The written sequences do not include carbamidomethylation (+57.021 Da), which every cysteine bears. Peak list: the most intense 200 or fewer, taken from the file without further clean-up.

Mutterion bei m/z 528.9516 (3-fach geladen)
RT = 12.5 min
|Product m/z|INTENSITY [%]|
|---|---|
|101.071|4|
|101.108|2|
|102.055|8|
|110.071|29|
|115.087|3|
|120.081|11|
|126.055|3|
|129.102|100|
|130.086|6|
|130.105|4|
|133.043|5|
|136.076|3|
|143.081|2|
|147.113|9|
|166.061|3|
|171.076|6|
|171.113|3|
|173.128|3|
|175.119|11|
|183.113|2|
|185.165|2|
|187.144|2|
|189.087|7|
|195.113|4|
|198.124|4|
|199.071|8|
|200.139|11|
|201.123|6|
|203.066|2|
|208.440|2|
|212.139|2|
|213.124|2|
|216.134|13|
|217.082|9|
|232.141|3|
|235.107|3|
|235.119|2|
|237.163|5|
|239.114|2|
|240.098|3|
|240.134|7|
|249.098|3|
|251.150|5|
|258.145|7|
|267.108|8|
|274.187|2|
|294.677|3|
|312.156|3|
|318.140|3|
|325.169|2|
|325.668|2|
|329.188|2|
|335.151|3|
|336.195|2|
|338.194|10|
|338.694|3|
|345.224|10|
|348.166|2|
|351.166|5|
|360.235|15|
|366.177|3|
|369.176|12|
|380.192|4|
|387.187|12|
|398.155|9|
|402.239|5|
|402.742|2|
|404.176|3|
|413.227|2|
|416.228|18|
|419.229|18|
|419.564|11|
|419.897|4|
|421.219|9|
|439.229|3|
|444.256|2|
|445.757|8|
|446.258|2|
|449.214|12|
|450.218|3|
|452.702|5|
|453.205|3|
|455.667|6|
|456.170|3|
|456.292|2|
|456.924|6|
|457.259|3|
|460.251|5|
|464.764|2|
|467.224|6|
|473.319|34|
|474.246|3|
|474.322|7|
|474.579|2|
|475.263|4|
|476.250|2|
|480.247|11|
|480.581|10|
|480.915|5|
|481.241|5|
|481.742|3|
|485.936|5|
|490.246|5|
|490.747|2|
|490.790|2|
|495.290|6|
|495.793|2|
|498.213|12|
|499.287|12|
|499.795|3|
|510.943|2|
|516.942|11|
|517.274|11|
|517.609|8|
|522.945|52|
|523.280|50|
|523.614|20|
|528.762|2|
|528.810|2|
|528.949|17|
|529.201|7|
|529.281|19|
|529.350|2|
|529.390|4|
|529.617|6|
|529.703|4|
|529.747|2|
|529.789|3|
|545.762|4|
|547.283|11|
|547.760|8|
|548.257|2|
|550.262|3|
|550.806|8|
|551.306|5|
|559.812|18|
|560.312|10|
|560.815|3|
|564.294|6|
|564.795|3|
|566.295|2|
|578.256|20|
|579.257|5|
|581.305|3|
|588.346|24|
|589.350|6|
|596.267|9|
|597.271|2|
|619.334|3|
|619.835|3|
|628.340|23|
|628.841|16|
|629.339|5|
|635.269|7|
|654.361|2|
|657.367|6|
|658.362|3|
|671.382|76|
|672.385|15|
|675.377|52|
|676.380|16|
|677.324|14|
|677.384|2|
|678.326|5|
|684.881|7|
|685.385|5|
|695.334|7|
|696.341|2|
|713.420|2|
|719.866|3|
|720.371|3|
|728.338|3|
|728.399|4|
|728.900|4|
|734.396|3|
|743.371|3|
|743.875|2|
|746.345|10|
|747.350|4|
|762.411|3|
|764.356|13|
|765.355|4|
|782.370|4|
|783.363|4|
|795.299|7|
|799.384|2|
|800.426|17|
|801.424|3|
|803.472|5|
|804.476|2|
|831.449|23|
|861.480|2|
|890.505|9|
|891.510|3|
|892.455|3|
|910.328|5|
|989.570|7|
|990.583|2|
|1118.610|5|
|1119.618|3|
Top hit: ESLHEVSKSDLGRK, 0.99
Formula: C66H113N21O24
Monoisotopic mass: 1583.8267 Da
Precursor mass error: +3.9 ppm
Bond coverage: 12 of 13
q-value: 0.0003
Source protein: Mitochondrial import inner membrane translocase subunit TIM44 (TIMM44, O43615)
Position in protein: 131-144
Residues the ladder does not order: G12-R13
Marked peaks:
101.108	imm(K)
102.055	a1
110.071	imm(H)
129.102	y1-H2O
130.086	y1-NH3
130.105	y1-H2O+i
147.113	y1
171.113	internal LG
173.128	internal SL-CO
183.113	internal SL-H2O
189.087	a2
198.124	internal SK-H2O
199.071	b2-H2O
201.123	internal SL
203.066	internal SD
216.134	internal SK
217.082	b2
237.163	y4(2+)
239.114	internal HE-CO
249.098	internal HE-H2O
251.150	internal LH
267.108	internal HE
294.677	y5(2+)
312.156	b3-H2O
329.188	y6-H2O(2+)
338.194	y6(2+)
338.694	y6(2+)+i
348.166	internal HEV-H2O
360.235	y3
366.177	internal HEV
380.192	internal LHE
402.239	y7(2+)
402.742	y7(2+)+i
419.229	y11(3+)
419.564	y11(3+)+i
419.897	y11(3+)+2i
439.229	a4
445.757	y8(2+)
446.258	y8(2+)+i
449.214	b4-H2O
450.218	b4-H2O+i
456.292	y4-NH3
456.924	y12(3+)
457.259	y12(3+)+i
467.224	b4
473.319	y4
474.322	y4+i
485.936	y13(3+)
490.246	b9-H2O(2+)
490.747	b9-H2O(2+)+i
495.290	y9(2+)
495.793	y9(2+)+i
522.945	prec-H2O(3+)
523.280	prec-H2O(3+)+i
523.614	prec-H2O(3+)+2i
528.949	prec(3+)
529.281	prec(3+)+i
529.617	prec(3+)+2i
547.760	b10-H2O(2+)
548.257	b10-H2O(2+)+i
550.806	y10-H2O(2+)
551.306	y10-H2O(2+)+i
559.812	y10(2+)
560.312	y10(2+)+i
560.815	y10(2+)+2i
578.256	b5-H2O
579.257	b5-H2O+i
588.346	y5
589.350	y5+i
596.267	b5
597.271	b5+i
619.334	y11-H2O(2+)
619.835	y11-H2O(2+)+i
628.340	y11(2+)
628.841	y11(2+)+i
629.339	y11(2+)+2i
657.367	y6-H2O
675.377	y6
676.380	y6+i
677.324	b6-H2O
677.384	y6+2i
678.326	b6-H2O+i
684.881	y12(2+)
685.385	y12(2+)+i
695.334	b6
696.341	b6+i
719.866	b13(2+)
720.371	b13(2+)+i
728.399	y13(2+)
728.900	y13(2+)+i
764.356	b7-H2O
765.355	b7-H2O+i
782.370	b7
803.472	y7
804.476	y7+i
890.505	y8
891.510	y8+i
892.455	b8-H2O
989.570	y9
1118.610	y10
1119.618	y10+i
Likely also present: FDCHYCR (2+), giving y1 175.119, y2 335.151, y3 498.213, y4 635.269, y5 795.299, y6 910.328

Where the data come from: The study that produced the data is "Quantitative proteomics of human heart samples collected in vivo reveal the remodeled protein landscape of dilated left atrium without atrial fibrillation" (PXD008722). Sample organism: Homo sapiens. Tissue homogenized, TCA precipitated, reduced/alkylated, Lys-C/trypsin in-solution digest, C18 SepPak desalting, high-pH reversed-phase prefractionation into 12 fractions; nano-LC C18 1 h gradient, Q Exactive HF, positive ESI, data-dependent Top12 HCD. Digestion protease: trypsin. Peptides were fragmented with HCD.